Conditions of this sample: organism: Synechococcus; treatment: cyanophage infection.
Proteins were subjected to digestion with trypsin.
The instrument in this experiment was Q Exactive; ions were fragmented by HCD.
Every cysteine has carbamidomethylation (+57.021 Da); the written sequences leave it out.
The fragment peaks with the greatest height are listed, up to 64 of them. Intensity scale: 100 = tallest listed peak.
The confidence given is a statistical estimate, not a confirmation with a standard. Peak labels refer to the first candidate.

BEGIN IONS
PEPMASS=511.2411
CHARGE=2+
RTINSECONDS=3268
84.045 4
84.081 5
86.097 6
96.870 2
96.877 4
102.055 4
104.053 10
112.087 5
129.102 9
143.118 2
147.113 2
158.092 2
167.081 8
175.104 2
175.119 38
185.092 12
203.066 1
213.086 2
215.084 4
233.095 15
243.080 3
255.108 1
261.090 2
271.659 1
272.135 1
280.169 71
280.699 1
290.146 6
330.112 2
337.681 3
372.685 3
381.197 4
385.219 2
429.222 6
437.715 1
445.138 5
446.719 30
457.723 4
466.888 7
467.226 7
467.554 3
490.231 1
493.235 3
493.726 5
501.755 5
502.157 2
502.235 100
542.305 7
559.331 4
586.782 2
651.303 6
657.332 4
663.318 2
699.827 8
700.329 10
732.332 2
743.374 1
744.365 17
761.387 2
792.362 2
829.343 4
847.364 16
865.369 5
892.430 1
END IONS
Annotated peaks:
502.235: parent-H2O(2+)
280.169: y4(2+)
175.119: y1
446.719: y7(2+)
744.365: y6-NH3
847.364: b7
233.095: a2
104.053: Imm-M
542.305: y4-NH3
290.146: y2
429.222: y3-NH3
86.097: Imm-L/I
445.138: b4-H2O
112.087: Imm-R-NH3
657.332: y5-NH3
102.055: a1
381.197: y6(2+)
829.343: b7-H2O
559.331: y4
84.045: Imm-E-H2O
243.080: b2-H2O
337.681: y5(2+)
372.685: y6-NH3(2+)
261.090: b2
330.112: b3-H2O
761.387: y6
158.092: y1-NH3
385.219: internal DLR
732.332: b6
892.430: y7
203.066: internal SD
743.374: y6-H2O
271.659: y4-NH3(2+)
272.135: y2-H2O
437.715: y7-H2O(2+)
Top hit: EMSDLRDR
Match probability: 99%
Formula: C39H68N14O16S | Monoisotopic mass: 1020.4658 Da | Share of listed intensity explained: 75% | Cleavages seen: 6 of 7 | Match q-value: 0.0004 | Residues the ladder does not order: L5-R6